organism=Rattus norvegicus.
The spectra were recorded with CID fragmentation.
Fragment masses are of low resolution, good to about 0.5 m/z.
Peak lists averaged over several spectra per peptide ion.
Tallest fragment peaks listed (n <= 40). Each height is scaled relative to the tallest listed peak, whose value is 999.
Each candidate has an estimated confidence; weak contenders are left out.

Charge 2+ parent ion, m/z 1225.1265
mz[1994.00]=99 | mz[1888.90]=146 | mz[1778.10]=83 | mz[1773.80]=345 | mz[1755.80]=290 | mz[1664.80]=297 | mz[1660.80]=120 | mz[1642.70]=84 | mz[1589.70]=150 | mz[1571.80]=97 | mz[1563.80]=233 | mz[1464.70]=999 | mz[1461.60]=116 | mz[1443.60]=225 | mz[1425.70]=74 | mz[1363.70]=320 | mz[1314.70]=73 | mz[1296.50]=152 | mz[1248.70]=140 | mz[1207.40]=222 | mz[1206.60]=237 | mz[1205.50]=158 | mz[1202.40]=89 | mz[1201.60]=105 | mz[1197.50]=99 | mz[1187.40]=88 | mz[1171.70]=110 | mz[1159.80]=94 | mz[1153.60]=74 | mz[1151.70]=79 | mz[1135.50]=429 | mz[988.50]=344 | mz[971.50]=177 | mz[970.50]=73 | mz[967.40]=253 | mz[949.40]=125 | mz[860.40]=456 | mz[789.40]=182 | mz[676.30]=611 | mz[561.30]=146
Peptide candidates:
- TALGISELTVTDLFQAIDQEER, probability 99%
Molecular formula: C106H173N27O39 | Monoisotopic mass: 2448.2384 Da | Backbone bonds with an ion: 12 of 21 | Source protein: Lysophosphatidylcholine acyltransferase 1 (Lpcat1, Q1HAQ0) | Protein positions: 447-468 | Organism: Rattus norvegicus | Residues whose order the peaks leave open: T1-I5, S6-L8, Q19-R22
Fragment matches: 1464.70 y12; 676.30 y5; 860.40 y7; 1135.50 y9; 1773.80 b17; 988.50 y8; 1363.70 y11; 1664.80 y14; 967.40 b10-H2O; 1563.80 y13; 789.40 y6; 971.50 y8-NH3; 1589.70 b15; 1888.90 b18 or y16-H2O; 561.30 y4; 1248.70 y10; 1660.80 b16; 1201.60 b12; 1994.00 y17; 1571.80 b15-H2O; 1202.40 b12 iso1; 1314.70 b13; 970.50 y8-H2O